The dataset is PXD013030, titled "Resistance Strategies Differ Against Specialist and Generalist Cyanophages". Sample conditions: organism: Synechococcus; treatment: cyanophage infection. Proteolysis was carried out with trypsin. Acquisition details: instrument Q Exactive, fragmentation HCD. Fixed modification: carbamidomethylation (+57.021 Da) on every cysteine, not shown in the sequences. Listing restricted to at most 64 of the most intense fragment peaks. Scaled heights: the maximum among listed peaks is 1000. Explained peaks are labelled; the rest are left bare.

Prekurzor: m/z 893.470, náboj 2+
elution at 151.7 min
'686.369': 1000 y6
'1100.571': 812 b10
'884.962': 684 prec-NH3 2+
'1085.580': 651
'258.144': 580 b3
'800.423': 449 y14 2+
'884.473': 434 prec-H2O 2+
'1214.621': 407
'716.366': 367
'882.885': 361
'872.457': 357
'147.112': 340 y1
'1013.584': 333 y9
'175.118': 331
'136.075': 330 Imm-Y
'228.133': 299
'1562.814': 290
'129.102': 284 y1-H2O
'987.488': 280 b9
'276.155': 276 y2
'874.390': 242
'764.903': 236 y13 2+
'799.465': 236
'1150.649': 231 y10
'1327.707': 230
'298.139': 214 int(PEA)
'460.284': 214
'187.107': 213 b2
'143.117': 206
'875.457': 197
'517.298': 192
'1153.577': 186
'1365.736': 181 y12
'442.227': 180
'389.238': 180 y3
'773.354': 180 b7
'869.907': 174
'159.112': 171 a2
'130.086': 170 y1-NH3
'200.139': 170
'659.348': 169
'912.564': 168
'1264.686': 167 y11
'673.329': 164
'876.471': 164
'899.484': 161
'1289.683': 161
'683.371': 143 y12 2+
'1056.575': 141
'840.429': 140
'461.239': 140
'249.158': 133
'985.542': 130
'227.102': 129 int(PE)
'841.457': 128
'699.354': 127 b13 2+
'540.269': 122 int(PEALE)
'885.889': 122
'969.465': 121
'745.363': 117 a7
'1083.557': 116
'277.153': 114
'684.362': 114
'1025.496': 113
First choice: SVAYTNHTLLPEALEK - 99%
PTMs: none | Elemental formula: C80H128N20O26 | Cleavages seen: 11 of 15 | Precursor neutral mass: 1784.925 Da | Stretches of unproven order: S1-V2, T8-L9, P11-A13